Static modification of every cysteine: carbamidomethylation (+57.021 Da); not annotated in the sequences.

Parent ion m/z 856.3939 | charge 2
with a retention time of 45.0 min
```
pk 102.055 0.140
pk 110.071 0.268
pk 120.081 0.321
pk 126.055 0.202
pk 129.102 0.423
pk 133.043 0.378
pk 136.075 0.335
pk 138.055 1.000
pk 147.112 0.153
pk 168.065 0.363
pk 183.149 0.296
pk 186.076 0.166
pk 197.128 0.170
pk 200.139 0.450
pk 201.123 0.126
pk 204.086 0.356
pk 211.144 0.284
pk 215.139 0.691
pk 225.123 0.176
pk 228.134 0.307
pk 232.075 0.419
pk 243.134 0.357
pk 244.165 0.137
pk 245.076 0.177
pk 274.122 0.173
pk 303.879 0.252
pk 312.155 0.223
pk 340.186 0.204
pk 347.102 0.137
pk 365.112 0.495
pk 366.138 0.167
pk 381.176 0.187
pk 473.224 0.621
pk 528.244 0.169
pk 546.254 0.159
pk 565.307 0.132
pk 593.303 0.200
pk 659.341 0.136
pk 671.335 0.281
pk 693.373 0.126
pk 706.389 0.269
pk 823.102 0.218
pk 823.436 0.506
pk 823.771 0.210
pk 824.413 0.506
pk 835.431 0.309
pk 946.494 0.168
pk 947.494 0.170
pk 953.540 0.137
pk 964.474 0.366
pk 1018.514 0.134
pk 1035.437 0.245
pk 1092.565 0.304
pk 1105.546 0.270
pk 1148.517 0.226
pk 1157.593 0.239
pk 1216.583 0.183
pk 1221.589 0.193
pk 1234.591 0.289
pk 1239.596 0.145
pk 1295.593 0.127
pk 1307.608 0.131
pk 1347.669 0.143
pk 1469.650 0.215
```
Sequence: ELSSFIDKGQELCAD, firm
Modifications: only the fixed ones | Elemental formula: C72H114N18O28S | Theoretical neutral mass: 1710.7771 Da | Mass error: -2.2 ppm | Explained intensity: 29% | Cleavages seen: 7 of 14 | Observed mass: 1710.773 Da | Specificity: one end was not made by the enzyme
Peak labels: 102.055 (a1), 120.081 (immonium F), 133.043 (immonium C(cam)), 215.139 (a2), 225.123 (b2-H2O), 243.134 (b2), 312.155 (b3-H2O), 347.102 (y3-H2O), 365.112 (y3), 546.254 (b5-H2O), 659.341 (b6-H2O), 1035.437 (y9), 1105.546 (b10), 1148.517 (y10), 1216.583 (b11-H2O), 1234.591 (b11), 1295.593 (y11), 1347.669 (b12), 1469.650 (y13)

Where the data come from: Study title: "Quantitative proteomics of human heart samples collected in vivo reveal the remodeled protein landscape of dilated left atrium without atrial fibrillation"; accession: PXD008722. organism=Homo sapiens. Sample conditions: material: right atrium biopsy; clinical group: mitral valve regurgitation; fraction: 2. The digestion used trypsin. MS/MS on Q Exactive, fragmentation by HCD.